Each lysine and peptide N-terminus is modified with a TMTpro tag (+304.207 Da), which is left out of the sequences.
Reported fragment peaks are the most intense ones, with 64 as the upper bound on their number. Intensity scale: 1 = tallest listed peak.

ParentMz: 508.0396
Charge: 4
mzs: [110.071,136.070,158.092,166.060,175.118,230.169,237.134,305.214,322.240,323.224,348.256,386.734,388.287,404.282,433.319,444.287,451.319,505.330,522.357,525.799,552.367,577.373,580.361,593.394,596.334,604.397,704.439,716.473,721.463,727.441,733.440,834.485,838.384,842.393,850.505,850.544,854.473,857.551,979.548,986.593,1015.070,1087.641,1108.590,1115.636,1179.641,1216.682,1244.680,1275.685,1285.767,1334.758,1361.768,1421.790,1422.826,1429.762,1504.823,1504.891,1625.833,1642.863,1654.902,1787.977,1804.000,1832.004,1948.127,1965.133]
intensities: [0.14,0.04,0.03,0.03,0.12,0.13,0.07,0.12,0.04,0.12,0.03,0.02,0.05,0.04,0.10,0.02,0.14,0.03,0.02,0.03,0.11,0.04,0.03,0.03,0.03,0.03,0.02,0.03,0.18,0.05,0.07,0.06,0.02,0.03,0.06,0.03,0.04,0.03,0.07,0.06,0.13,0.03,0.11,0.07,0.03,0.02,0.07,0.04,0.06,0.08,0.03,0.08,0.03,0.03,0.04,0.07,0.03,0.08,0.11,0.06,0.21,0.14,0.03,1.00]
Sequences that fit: {"RM[Oxidation]SLIEEEGGKR": 0.99}
Modifications: oxidation on M2
Formula: C73[13C]14H151N21[15N]4O27S
Precursor error: +0.5 ppm
Explained intensity: 29%
Cleavages seen: 7 of 11
From protein: Glycogen phosphorylase, liver form (Pygl, Q9ET01)
Protein positions: 428-439
Ions assigned:
* 175.12 = y1
* 721.46 = y4
* 850.51 = y5
* 979.55 = y6
* 1108.59 = y7
* 1334.76 = y9
* 1421.79 = y10
* 525.80 = b6++
* 1179.64 = b7
* 158.09 = y1-NH3
* 704.44 = y4-NH3
* 1504.82 = y11-CH4SO
* 857.55 = b5-CH4SO
* 986.59 = b6-CH4SO
* 1115.64 = b7-CH4SO
* 1244.68 = b8-CH4SO
* 433.32 = a1
* 580.36 = a2
* 1015.07 = p++
* 305.21 = intact tag

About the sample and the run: Organism of origin: Mus musculus. The sample: strain: C57BL/6J; genotype: wild type; mixed in run: ages 6, 15, 24 and 30 months. Proteins were proteolysed with trypsin. Note that the instrument was Orbitrap Fusion Lumos.